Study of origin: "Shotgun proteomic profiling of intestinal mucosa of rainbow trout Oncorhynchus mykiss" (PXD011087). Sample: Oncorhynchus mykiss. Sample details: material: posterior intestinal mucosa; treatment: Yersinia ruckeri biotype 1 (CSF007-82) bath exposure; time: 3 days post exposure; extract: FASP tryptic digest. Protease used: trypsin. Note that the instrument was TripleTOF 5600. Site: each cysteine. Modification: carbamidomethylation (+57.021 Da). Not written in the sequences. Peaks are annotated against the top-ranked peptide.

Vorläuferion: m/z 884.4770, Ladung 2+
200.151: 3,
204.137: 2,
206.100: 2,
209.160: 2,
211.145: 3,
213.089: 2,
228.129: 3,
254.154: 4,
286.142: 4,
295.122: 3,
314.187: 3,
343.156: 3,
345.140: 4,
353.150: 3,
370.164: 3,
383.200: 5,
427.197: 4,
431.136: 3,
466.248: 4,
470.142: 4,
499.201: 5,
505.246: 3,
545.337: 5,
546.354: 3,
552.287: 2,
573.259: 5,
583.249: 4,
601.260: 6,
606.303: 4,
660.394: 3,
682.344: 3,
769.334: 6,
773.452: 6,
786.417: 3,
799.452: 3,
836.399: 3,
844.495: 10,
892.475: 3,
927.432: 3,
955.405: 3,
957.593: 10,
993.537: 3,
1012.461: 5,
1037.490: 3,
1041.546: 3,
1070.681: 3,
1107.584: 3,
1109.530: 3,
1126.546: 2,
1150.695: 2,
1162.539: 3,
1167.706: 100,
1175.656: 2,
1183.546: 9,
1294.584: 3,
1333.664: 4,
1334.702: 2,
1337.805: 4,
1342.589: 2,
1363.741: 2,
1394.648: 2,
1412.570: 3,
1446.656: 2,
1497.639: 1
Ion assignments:
211.145  internal IP
431.136  b4
470.142  b5-H2O
545.337  y5
660.394  y13-H2O^2
773.452  y7
844.495  y8
1150.695  y11-NH3
1167.706  y11
1337.805  y13
Shortlist:
* GDEEGIPLIAIDISGIR 0.90
Modified residues: none; Elemental formula: C77H130N20O27; Error: -1.1 ppm; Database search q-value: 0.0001; Residues the ladder does not order: G1-E4, G5-I6, P7-I9, I11-D12, I13-R17